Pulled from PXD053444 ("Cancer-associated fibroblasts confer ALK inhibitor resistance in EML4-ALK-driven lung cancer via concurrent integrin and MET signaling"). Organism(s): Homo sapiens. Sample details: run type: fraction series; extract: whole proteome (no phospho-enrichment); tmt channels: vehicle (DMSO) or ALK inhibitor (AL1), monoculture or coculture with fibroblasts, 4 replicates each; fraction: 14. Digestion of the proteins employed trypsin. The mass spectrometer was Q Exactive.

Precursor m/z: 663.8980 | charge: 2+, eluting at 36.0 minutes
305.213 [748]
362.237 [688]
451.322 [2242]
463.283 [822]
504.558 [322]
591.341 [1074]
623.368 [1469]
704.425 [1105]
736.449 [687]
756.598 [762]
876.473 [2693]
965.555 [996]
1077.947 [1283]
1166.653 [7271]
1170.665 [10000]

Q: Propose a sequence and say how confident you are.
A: (tmtpro)-GTQLGDK(tmtpro)
Confidence: 0.98

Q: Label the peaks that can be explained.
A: b6 at 876.473 | y1 at 451.322 | y3 at 623.368 | b4 at 704.425 | b3 at 591.341 | y6 at 965.555 | b2 at 463.283 | cleaved tag at 305.213 | b1 at 362.237 | y4 at 736.449

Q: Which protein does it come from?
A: Guided entry of tail-anchored proteins factor CAMLG (CAMLG, P49069), residues 107 to 113.